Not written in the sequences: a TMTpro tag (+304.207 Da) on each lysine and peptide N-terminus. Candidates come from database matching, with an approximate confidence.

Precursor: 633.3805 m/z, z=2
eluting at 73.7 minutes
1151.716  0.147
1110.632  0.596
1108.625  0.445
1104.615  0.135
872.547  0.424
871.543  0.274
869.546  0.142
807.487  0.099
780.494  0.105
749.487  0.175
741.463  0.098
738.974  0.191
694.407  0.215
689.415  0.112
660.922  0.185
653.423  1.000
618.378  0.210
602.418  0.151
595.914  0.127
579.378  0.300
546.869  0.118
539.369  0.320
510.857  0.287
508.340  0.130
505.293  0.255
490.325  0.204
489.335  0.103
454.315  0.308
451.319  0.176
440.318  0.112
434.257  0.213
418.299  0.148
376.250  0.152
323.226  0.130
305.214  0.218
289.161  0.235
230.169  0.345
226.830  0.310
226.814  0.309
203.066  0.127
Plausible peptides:
* ALLFVENR (probable)
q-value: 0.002
Precursor neutral mass: 1264.746 Da
Peak assignments: 289.161 y2; 305.214 cleaved tag; 376.250 b1; 489.335 b2; 602.418 b3; 749.487 b4

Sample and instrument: Protein digestion was performed with trypsin. MS/MS acquired on Orbitrap Fusion Lumos.